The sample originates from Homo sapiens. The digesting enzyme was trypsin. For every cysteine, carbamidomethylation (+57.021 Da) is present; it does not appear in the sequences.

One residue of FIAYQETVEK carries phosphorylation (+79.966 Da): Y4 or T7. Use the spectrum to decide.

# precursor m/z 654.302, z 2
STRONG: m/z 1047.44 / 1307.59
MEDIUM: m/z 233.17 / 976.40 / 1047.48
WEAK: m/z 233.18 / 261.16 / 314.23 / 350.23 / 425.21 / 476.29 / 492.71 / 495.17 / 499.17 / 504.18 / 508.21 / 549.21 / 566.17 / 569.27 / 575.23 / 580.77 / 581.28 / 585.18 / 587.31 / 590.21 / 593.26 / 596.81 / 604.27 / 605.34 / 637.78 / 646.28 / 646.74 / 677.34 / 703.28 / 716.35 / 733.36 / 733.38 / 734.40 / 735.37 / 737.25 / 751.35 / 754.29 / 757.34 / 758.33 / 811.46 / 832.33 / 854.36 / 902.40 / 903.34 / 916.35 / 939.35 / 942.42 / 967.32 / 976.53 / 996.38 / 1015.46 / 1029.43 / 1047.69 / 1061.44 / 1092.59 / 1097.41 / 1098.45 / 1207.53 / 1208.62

Ion evidence (b4 at 575.23, b5 at 703.28 and y6 at 733.38) fits Y4, not T7. Y4 is the site: FIAY(+79.97)QETVEK.

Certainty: almost certain
Identified fragments: 233.17: a2 | 261.16: b2 | 575.23: b4 | 580.77: y9^2 | 703.28: b5 | 716.35: y6-NH3 | 733.38: y6 | 832.33: b6 | 916.35: b7-NH3 | 976.40: y7 | 1029.43: y8-H2O | 1047.44: y8 | 1307.59: prec